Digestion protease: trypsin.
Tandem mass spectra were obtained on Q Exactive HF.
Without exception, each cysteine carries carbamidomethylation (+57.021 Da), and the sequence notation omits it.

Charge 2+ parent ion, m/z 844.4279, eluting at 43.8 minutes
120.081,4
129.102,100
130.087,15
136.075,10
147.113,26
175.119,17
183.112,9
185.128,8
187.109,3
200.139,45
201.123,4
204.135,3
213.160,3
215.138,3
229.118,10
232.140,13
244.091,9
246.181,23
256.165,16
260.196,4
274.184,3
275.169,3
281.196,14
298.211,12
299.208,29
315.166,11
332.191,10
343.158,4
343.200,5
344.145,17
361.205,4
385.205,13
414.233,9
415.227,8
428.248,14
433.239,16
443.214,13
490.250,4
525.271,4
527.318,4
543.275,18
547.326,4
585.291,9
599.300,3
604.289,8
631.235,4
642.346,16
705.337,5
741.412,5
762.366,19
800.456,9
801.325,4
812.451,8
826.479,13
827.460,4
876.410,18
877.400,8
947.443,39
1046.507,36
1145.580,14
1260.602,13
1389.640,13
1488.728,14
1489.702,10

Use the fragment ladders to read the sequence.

The precursor appears at m/z 844.4279 with charge 2+; its neutral mass is 1686.841 Da.

y series, reading in from the C-terminus, initial value water plus a proton (19.018):
y1 147.113: +128.095 = K
y2 246.181: +99.068 = V
y3 361.205: +115.024 = D
y4 490.250: +129.045 = E
y5 604.289: +114.039 = N
y6 705.337: +101.048 = T
y7 762.366: +57.029 = G
y8 876.410: +114.044 = N
y9 947.443: +71.033 = A
y10 1046.507: +99.064 = V
y11 1145.580: +99.073 = V
y12 1260.602: +115.022 = D
y13 1389.640: +129.038 = E
y14 1488.728: +99.088 = V
From the last y ion up to MH+: 199.12 = tentatively A + K, order unknown

Reading from the N-terminal end, the b series starts at a proton (1.007):
b2 200.139: +199.132 = tentatively A + K, order unknown
b3 299.208: +99.069 = V
b4 428.248: +129.040 = E
b5 543.275: +115.027 = D
b6 642.346: +99.071 = V
b7 741.412: +99.066 = V
b8 812.451: +71.039 = A

Combined: [199.132]VEDVVANGTNEDVK. These steps give only the mass of each gap.

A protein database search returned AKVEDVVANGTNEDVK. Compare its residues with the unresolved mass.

The gap of 199.132 is AK, calculated 199.132.
Whole peptide: calculated 1686.842 Da, measured 1686.841.

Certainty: high
Labelled peaks:
y1-H2O: 129.10
y1-NH3: 130.09
y1: 147.11
b2-NH3: 183.11
b2: 200.14
int. VE-CO: 201.12
int. VE: 229.12
int. NE: 244.09
y2: 246.18
b3-H2O: 281.20
b3: 299.21
y3-H2O: 343.20
int. VED: 344.15
y3: 361.21
int. DVVA: 385.21
b4: 428.25
int. VEDV: 443.21
y4: 490.25
b5-H2O: 525.27
b5: 543.28
y5: 604.29
b6: 642.35
y6: 705.34
b7: 741.41
y7: 762.37
b8: 812.45
y8: 876.41
y9: 947.44
y10: 1046.51
y11: 1145.58
y12: 1260.60
y13: 1389.64
y14: 1488.73